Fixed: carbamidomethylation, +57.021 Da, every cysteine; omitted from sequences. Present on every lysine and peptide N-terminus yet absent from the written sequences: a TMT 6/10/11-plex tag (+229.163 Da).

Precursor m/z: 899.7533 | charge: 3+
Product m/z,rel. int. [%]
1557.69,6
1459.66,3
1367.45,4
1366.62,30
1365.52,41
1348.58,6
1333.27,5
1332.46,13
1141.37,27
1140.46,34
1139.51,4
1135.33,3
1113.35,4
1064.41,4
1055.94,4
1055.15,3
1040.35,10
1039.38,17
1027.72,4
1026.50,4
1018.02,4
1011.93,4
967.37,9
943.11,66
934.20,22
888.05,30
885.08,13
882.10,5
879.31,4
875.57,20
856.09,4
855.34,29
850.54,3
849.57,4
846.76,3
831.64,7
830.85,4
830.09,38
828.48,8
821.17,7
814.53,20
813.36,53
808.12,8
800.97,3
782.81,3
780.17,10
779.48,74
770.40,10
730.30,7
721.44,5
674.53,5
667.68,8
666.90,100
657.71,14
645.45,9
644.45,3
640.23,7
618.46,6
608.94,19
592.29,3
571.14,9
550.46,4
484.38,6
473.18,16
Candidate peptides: {"EGAASPAPETPQPTS[Phospho]PETS[Phospho]PK": "probable, 90%", "EGAASPAPETPQPT[Phospho]SPETS[Phospho]PK": "unlikely, 5%"}
These differ only in where the modification sits.
Modifications: phosphorylation on S15 and phosphorylation on S19
Chemical formula: C104[13C]8H181N25[15N]2O45P2
Calculated mass: 2696.2389 Da
Precursor error: -0.3 ppm
Intensity explained: 63%
Protein: Coiled-coil domain-containing protein 9 (CCDC9, Q9Y3X0)
Species: Homo sapiens
Precursor neutral mass: 2696.238 Da
Identified fragments, assuming the first:
ion	m/z
y9^2	666.90
y11^2	779.48
y14^2	943.11
b7	813.36
b12	1365.52
y12^2	830.09
b10	1140.46
b12 M+1	1366.62
b7 M+1	814.53
b9	1039.38
y2	473.18
y9	1332.46
y11-H2O^2	770.40
b9 M+1	1040.35
y6	967.37
b10^2	571.14
y11-H3PO4^2	730.30
y3	640.23
b12-NH3	1348.58
y11	1557.69
y9 M+1	1333.27
y11-H3PO4	1459.66

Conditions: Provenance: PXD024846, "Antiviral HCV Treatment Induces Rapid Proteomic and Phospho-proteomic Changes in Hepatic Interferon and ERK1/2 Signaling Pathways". The sample under study is from Homo sapiens. Recorded for this sample: material: liver biopsy; clinical group: chronic hepatitis C virus infection; treatment: before and after direct-acting antiviral therapy mixed in TMT plex. What were the spectra measured on? Orbitrap Fusion. Fragment tolerance: 0.5 m/z.